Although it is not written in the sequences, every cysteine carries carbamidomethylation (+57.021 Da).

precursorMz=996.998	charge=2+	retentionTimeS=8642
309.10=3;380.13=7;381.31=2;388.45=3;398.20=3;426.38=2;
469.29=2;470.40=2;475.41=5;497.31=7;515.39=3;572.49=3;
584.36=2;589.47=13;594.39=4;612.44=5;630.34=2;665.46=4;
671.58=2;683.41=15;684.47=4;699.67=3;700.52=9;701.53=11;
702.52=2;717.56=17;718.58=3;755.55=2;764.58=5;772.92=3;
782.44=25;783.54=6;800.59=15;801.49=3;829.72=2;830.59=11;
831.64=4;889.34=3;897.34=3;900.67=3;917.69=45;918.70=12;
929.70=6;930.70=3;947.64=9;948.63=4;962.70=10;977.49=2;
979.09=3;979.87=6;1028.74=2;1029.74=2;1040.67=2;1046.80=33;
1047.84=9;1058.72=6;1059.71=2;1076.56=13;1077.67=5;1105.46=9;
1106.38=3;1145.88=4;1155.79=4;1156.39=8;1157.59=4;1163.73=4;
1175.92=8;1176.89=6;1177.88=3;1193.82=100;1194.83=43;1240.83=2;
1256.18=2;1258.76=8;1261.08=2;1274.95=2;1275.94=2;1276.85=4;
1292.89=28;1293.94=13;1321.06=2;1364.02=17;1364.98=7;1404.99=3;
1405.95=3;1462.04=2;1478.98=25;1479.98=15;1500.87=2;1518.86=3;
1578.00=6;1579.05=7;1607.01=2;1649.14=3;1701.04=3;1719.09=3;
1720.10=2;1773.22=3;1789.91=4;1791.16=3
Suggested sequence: none found
Neutral mass: 1991.981 Da

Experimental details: Derived from Staphylococcus aureus subsp. aureus str. Newman. Sample conditions: strain: Newman; material: cells; medium: chemically defined medium without methionine; treatment: methionine addition after methionine deprivation; dose: 10 mM methionine; time: 60 min after methionine addition; method: Orbitrap Elite, label-free. The proteins underwent trypsin digestion. These are CID spectra. Fragment m/z values are accurate only to about 0.5.